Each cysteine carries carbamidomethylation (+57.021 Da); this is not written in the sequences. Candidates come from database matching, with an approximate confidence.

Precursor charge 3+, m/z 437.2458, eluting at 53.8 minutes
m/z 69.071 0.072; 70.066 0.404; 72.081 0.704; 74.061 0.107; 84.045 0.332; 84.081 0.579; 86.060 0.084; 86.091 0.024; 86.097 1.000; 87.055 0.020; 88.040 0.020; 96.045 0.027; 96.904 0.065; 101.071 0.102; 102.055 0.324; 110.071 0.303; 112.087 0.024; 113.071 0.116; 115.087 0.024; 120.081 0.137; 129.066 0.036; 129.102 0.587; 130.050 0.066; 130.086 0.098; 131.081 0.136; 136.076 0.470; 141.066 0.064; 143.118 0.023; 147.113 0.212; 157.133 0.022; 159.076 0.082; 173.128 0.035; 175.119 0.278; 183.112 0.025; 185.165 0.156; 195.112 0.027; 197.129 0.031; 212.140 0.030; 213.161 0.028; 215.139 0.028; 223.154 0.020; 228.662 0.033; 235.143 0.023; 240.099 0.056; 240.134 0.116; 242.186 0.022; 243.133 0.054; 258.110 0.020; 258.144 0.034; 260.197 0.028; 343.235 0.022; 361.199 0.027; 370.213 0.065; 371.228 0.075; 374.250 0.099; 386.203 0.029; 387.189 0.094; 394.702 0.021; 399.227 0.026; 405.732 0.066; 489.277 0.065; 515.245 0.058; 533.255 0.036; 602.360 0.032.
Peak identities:
y1 +R 175.119
y3 +KA 374.250
y4 +D 489.277
y5 +L 602.360
y6^2+ +H 370.213
y7^2+ +A 405.732
b2 +GT 159.076
b3 +V 258.144
b4 +I 371.228
b2-H2O 141.066
b3-H2O 240.134
a2 131.081
a4 343.235
imm V 72.081
imm T 74.061
imm E-H2O 84.045
imm K-NH3 84.081
imm L/I 86.097
imm D 88.040
imm E 102.055
imm H 110.071
imm R-NH3 112.087
Peptide: GTVIEAHLDKAR (0.99)
Molecular formula: C56H96N18O18 | Precursor error: +0.4 ppm | Intensity explained: 56% | Cleavages seen: 9 of 11 | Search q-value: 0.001 | Residues whose order the peaks leave open: G1-T2, K10-A11

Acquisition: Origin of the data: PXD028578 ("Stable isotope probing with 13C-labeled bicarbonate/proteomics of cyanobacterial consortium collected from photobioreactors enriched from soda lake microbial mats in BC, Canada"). Enzyme: trypsin. Instrument used: Q Exactive. Fragmentation used: HCD.